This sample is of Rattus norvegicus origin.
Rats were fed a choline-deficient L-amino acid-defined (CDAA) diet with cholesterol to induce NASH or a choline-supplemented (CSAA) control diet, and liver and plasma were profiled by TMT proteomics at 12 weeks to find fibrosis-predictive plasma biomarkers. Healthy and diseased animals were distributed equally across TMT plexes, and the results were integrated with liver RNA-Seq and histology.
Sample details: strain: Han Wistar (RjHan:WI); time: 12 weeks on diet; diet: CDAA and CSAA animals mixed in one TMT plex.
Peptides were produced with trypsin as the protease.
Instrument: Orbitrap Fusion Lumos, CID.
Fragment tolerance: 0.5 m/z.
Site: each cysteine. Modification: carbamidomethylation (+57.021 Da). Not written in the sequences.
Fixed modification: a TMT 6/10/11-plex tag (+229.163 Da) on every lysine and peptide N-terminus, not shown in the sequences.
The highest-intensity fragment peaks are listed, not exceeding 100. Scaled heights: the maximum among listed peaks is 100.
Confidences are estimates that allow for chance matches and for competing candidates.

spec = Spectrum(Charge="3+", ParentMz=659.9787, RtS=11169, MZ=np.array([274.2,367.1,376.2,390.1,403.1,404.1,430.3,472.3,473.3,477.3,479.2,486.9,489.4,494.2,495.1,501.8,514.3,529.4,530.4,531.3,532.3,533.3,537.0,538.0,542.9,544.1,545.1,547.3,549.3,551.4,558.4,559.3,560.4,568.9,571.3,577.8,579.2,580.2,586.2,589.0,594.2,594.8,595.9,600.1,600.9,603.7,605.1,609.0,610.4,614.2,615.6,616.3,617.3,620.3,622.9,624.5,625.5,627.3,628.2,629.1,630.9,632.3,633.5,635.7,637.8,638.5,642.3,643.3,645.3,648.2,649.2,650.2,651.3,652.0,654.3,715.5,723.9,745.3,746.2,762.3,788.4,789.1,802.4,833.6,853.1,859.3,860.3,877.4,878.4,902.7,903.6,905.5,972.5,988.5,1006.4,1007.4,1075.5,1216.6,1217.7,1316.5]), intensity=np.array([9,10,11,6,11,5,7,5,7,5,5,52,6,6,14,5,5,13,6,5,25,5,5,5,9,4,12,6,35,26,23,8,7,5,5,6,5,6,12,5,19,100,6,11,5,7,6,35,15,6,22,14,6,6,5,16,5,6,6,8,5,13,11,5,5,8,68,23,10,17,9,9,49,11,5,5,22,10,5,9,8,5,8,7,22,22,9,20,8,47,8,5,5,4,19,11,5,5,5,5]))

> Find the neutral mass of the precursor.
1976.914 Da [(m/z − 1.00728) × 3].

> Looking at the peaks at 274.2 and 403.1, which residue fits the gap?
The interval measures 128.9 and matches glutamate (E), residue mass 129.0.

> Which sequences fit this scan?
ADAEENLEDVMEEVR
Assignment confidence: very high

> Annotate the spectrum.
274.2 y2, 403.1 y3, 532.3 y4, 762.3 y6, 877.4 y7, 1006.4 y8, 616.3 b4, 745.3 b5, 859.3 b6, 972.5 b7, 486.9 b7²⁺, 1216.6 b9, 609.0 b9²⁺, 723.9 b11²⁺, 788.4 b12²⁺, 853.1 b13²⁺, 902.7 b14²⁺, 514.3 y4-H2O, 645.3 y5-H2O, 551.4 b8²⁺ or y9-H2O²⁺, 533.3 y4 M+1, 860.3 b6 M+1, 878.4 y7 M+1, 1007.4 y8 M+1

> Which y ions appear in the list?
y2, y3, y4, y6, y7 and y8.

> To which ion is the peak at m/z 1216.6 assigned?
The signal at m/z 1216.6 is annotated b9: the first 9 residues (ADAEENLED), charge 1+.

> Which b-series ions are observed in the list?
b4, b5, b6, b7, b9, b11, b12, b13 and b14.